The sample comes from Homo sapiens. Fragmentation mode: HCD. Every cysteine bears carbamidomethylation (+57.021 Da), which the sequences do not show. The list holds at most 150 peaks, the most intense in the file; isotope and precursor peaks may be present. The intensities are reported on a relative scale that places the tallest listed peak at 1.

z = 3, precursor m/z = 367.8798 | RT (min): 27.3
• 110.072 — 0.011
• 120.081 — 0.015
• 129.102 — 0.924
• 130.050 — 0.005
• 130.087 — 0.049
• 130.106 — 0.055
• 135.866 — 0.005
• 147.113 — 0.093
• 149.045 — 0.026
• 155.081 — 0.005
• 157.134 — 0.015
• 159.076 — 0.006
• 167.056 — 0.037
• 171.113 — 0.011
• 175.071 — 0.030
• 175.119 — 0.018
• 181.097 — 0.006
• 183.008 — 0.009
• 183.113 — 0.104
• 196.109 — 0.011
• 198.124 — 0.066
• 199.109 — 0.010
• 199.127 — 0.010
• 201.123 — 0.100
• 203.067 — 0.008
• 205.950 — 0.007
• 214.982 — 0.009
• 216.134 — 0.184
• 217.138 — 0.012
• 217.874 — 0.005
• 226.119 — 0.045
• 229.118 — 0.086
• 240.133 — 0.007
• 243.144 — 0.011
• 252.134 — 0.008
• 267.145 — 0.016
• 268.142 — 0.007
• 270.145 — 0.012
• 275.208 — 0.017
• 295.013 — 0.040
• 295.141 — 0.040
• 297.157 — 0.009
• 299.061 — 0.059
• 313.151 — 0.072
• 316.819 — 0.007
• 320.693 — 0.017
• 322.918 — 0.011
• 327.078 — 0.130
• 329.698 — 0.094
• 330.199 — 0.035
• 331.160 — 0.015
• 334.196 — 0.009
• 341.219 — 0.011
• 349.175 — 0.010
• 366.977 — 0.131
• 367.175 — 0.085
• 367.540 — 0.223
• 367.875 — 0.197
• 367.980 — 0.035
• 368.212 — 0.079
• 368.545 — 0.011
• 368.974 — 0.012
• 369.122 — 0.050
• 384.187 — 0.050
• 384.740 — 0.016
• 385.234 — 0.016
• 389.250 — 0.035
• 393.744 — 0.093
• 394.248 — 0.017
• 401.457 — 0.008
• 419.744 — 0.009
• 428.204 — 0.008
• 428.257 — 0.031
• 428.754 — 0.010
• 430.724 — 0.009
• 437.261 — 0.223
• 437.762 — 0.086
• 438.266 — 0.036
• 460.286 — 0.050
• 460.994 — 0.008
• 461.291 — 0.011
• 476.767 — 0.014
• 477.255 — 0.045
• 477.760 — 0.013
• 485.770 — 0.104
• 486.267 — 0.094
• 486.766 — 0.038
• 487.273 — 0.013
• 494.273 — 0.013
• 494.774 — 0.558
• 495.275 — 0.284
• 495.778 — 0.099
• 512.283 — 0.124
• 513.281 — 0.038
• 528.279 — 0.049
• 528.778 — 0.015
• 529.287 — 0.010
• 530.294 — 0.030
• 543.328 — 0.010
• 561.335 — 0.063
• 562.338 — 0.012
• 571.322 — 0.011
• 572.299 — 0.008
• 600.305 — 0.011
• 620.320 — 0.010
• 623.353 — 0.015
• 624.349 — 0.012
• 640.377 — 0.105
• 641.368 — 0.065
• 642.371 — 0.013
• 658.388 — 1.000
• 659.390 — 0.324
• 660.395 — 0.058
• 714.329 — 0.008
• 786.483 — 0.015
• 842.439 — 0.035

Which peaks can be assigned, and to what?
147.113	y1 +K
275.208	y2 +K
389.250	y3 +N
460.286	y4 +A
561.335	y5 +T
658.388	y6 +P
329.698	y6 2+
786.483	y7 +K
393.744	y7 2+
437.261	y8 2+ +S
494.774	y9 2+ +D
229.118	b2 +LD
129.102	y1-H2O
130.087	y1-NH3
543.328	y5-H2O
640.377	y6-H2O
641.368	y6-NH3
320.693	y6-H2O 2+
384.740	y7-H2O 2+
385.234	y7-NH3 2+
428.257	y8-H2O 2+
485.770	y9-H2O 2+
201.123	a2
171.113	int PT-CO
175.071	int DS-CO
181.097	int PT-H2O
198.124	int SK-H2O
199.109	int PT
203.067	int DS
216.134	int SK
243.144	int NK
252.134	int PTA-H2O
270.145	int PTA
313.151	int DSK-H2O
331.160	int DSK
384.187	int PTAN
512.283	int PTANK
130.106	y1-H2O isotope
199.127	int SK-H2O isotope
217.138	int SK isotope
330.199	y6 2+ isotope
394.248	y7 2+ isotope
428.754	y8-H2O 2+ isotope
437.762	y8 2+ isotope
438.266	y8 2+ 2nd isotope
461.291	y4 isotope
486.267	y9-H2O 2+ isotope
486.766	y9-H2O 2+ 2nd isotope
495.275	y9 2+ isotope
495.778	y9 2+ 2nd isotope
562.338	y5 isotope
642.371	y6-NH3 isotope
659.390	y6 isotope
660.395	y6 2nd isotope

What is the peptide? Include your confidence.
LDSKPTANKK
Estimated confidence: 99%

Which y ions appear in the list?
y1, y2, y3, y4, y5, y6, y7, y8 and y9.

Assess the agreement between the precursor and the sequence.
The error is -1.3 ppm, given a calculated m/z of 367.8803.